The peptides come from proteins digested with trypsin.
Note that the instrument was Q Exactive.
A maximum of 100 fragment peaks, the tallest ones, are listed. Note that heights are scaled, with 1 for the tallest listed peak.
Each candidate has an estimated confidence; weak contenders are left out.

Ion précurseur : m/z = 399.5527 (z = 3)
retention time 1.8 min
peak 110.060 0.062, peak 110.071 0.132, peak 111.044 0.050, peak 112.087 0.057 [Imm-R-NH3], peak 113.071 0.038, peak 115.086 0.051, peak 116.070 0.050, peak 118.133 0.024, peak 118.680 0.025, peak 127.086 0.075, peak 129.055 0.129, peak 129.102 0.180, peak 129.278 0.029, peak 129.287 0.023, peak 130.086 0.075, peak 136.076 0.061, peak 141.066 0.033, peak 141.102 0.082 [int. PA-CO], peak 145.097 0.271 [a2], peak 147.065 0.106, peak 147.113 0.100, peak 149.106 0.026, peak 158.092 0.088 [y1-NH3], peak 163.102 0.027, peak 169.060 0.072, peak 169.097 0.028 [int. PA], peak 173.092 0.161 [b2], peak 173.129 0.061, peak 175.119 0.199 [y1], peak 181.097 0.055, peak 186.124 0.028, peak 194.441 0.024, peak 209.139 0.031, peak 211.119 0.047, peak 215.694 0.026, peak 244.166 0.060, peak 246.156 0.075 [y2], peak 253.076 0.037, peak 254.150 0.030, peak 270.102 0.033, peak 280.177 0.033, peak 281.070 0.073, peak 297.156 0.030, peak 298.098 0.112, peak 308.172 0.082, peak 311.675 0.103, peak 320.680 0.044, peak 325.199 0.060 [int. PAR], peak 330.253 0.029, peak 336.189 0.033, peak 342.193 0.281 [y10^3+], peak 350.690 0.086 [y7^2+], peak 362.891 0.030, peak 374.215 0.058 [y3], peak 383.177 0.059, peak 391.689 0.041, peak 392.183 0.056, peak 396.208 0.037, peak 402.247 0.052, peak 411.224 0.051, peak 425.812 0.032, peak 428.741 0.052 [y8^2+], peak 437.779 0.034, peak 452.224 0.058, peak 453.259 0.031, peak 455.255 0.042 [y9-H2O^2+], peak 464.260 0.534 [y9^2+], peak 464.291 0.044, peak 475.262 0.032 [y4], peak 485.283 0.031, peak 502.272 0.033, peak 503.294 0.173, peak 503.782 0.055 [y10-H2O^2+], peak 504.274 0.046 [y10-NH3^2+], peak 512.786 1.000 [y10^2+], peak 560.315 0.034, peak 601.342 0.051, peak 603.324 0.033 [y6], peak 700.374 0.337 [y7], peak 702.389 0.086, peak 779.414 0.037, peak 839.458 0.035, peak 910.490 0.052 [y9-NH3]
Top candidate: ATPARPGATQAR
Assignment confidence: firm
Precursor mass error: -4.9 ppm
Cleavages seen: 9 of 11
Measured neutral mass: 1195.636 Da